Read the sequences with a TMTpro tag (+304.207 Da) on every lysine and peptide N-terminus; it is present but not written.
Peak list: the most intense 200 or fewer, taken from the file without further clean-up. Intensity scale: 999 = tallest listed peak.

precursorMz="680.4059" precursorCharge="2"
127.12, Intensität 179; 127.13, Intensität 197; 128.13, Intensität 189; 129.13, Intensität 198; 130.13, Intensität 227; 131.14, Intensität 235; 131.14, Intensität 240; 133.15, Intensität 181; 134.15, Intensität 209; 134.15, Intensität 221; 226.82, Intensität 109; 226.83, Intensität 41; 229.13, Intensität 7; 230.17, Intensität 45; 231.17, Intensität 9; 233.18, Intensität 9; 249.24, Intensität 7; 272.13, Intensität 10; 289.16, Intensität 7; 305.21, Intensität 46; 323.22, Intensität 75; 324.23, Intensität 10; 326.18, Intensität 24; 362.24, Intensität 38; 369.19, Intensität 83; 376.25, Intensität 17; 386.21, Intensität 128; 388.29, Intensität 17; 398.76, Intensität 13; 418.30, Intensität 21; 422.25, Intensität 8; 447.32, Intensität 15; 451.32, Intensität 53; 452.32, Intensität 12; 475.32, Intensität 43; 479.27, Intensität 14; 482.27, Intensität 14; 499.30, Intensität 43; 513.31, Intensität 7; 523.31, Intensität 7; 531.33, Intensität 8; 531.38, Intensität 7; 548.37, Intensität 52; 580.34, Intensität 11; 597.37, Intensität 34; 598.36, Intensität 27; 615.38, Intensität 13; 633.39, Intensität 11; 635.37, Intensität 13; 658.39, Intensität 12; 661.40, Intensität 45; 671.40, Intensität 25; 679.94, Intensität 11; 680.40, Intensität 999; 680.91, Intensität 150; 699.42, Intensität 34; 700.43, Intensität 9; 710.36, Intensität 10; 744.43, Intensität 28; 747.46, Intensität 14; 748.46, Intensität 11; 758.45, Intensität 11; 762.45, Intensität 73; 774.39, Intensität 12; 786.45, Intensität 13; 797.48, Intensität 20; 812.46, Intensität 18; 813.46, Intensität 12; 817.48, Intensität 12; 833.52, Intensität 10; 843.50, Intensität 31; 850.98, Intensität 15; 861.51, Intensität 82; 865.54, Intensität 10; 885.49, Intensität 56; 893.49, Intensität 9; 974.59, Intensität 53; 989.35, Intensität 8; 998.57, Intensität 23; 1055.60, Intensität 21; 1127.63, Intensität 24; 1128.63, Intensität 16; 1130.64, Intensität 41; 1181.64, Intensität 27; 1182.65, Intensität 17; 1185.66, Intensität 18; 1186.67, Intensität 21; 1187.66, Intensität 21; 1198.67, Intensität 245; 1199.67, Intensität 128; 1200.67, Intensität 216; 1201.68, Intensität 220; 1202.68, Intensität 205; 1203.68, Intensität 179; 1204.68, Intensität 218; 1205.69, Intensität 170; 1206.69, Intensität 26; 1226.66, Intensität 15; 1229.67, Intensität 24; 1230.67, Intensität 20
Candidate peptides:
1) GLWTVLPGGR (confidence 0.99)
Modifications: only the fixed ones
Calculated monoisotopic mass: 1358.7995 Da
Explained intensity: 60%
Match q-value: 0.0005
Protein match: Uncharacterized protein (Bd3023, Q6MIX2)
Location: 378-387
Species: Bdellovibrio bacteriovorus
Fragment matches:
mz,ion
127.12,reporter ion
127.13,reporter ion
128.13,reporter ion
129.13,reporter ion
130.13,reporter ion
131.14,reporter ion
131.14,reporter ion
133.15,reporter ion
134.15,reporter ion
134.15,reporter ion
272.13,y3-NH3
289.16,y3
305.21,whole tag
362.24,b1
369.19,y4-NH3
386.21,y4
447.32,a2
475.32,b2
482.27,y5-NH3
499.30,y5
661.40,b3
671.40,precursor-H2O++
680.40,precursor++
680.91,precursor++ 13C
699.42,y7
700.43,y7 13C
744.43,b4-H2O
762.45,b4
833.52,a5
843.50,b5-H2O
861.51,b5
885.49,y8
974.59,b6
998.57,y9

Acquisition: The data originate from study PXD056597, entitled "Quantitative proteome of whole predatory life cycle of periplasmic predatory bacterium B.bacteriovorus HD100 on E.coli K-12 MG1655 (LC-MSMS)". Species sampled: Bdellovibrio bacteriovorus HD100. The sample: strain: HD100 and K-12 MG1655; material: cell pellet; genotype: wild type; medium: Ca/HEPES buffer. Peptides were generated by digestion with trypsin. Source instrument: Orbitrap Fusion Lumos.